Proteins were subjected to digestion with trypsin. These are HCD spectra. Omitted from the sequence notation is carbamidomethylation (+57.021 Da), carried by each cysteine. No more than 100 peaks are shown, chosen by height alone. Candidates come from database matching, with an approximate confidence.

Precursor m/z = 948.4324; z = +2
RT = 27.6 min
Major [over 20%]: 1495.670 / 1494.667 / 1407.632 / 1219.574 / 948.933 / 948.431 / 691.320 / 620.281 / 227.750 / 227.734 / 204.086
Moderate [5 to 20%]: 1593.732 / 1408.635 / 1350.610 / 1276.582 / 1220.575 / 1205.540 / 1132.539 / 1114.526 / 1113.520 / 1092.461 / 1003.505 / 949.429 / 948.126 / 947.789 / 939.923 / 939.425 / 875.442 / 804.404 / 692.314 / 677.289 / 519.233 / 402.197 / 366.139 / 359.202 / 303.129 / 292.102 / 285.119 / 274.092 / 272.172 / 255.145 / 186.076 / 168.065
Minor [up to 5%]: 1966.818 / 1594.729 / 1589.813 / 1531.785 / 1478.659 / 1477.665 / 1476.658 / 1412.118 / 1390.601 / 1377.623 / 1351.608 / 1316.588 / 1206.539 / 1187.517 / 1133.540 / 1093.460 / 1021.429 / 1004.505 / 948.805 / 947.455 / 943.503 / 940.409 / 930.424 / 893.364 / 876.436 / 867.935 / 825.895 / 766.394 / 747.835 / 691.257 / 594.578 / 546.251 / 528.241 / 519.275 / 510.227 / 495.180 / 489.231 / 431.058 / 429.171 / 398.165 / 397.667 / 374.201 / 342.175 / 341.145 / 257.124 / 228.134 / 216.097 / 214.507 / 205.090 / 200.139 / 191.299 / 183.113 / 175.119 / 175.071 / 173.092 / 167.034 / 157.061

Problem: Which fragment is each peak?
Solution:
b2-H2O 157.06
int(AT) 173.09
b2 175.07
y1 175.12
int(QV-CO) 200.14
int(SQ) 216.10
int(QV) 228.13
y2-NH3 255.15
y2 272.17
b3-H2O 285.12
b3 303.13
y3-NH3 342.18
y3 359.20
a4 374.20
b4 402.20
b5 489.23
y4 519.23
b6-H2O 528.24
b6 546.25
y5 620.28
b7 677.29
y6 691.32
y14(2+) 747.84
y7 804.40
y8 875.44
b9 893.36
parent-H2O(2+) 939.43
parent-H2O(2+) M+1 939.92
parent(2+) 948.43
parent(2+) M+1 948.93
parent(2+) M+2 949.43
y9 1003.51
y9 M+1 1004.51
b10 1021.43
b11 1092.46
b11 M+1 1093.46
y10-H2O 1114.53
y10 1132.54
y10 M+1 1133.54
b12 1205.54
b12 M+1 1206.54
y11 1219.57
y11 M+1 1220.58
b13 1276.58
y12 1350.61
y12 M+1 1351.61
b14 1377.62
y13-NH3 1390.60
y13 1407.63
y13 M+1 1408.64
y14-H2O 1476.66
y14-H2O M+1 1477.67
y14-H2O M+2 1478.66
y14 1494.67
y14 M+1 1495.67
y15 1593.73
y15 M+1 1594.73

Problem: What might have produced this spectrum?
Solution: SSQVSGMSEQALATCSPR
Estimated confidence: very high, 99%
Next best: none close